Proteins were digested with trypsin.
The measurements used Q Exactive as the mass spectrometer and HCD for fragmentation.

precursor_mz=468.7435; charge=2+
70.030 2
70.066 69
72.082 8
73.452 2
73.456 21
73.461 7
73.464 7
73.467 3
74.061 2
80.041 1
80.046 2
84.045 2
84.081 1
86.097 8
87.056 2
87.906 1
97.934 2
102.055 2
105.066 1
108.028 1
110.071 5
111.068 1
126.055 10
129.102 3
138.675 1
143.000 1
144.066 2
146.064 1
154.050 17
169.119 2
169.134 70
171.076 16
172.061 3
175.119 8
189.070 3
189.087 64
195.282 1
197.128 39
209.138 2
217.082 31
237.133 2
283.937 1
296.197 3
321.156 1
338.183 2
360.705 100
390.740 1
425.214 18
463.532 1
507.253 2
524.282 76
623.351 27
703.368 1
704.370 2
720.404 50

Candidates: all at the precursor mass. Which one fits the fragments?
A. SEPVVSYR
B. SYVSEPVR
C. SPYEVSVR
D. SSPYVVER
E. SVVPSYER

A - SEPVVSYR. Matched b and y ions: 8 for A, 1 for B, 1 for C, 1 for D and 1 for E.

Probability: 99%
Identified fragments: immonium P (70.07) | immonium V (72.08) | immonium E-H2O (84.05) | immonium E (102.06) | internal-PV-CO (169.13) | y1 (175.12) | a2 (189.09) | internal-PV (197.13) | b2 (217.08) | internal-PVV (296.20) | y2-NH3 (321.16) | y2 (338.18) | y6++ (360.71) | y3 (425.21) | y4-NH3 (507.25) | y4 (524.28) | y5 (623.35) | y6 (720.40)